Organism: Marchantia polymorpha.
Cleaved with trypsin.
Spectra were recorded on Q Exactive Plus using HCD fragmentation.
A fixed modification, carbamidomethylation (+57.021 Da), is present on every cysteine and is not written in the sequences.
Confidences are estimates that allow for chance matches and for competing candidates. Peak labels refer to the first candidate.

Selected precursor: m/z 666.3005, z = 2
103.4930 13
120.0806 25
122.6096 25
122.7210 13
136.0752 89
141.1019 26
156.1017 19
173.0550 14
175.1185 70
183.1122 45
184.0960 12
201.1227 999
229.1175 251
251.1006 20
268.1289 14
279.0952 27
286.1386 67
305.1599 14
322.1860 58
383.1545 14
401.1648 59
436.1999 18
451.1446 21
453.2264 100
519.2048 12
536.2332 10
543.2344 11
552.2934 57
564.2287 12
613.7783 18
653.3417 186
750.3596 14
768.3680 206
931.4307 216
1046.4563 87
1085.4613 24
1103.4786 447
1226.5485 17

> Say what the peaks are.
175.1185 is y1+ +R, 322.1860 is y2+ +F, 453.2264 is y3+ +M, 552.2934 is y4+ +V, 653.3417 is y5+ +T, 768.3680 is y6+ +D, 931.4307 is y7+ +Y, 1046.4563 is y8+ +D, 1103.4786 is y9+ +G, 229.1175 is b2+ +DL, 286.1386 is b3+ +G, 401.1648 is b4+ +D, 564.2287 is b5+ +Y, 305.1599 is y2-NH3+, 436.1999 is y3-NH3+, 750.3596 is y6-H2O+, 1085.4613 is y9-H2O+, 543.2344 is y9-H2O++, 268.1289 is b3-H2O+, 383.1545 is b4-H2O+, 201.1227 is a2+, 536.2332 is a5+, 173.0550 is int. GD, 251.1006 is int. DY-CO, 279.0952 is int. DY, 451.1446 is int. GDYD, 120.0806 is immonium F, 136.0752 is immonium Y

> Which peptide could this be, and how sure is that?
{"DLGDYDTVMFR": "99%"}

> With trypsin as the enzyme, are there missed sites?
None present.

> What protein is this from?
NADH dehydrogenase [ubiquinone] 1 alpha subcomplex subunit 11 (AXG93_3036s1190, A0A176W9C0), residues 33 to 43 (other genes whose proteins hold it: 1).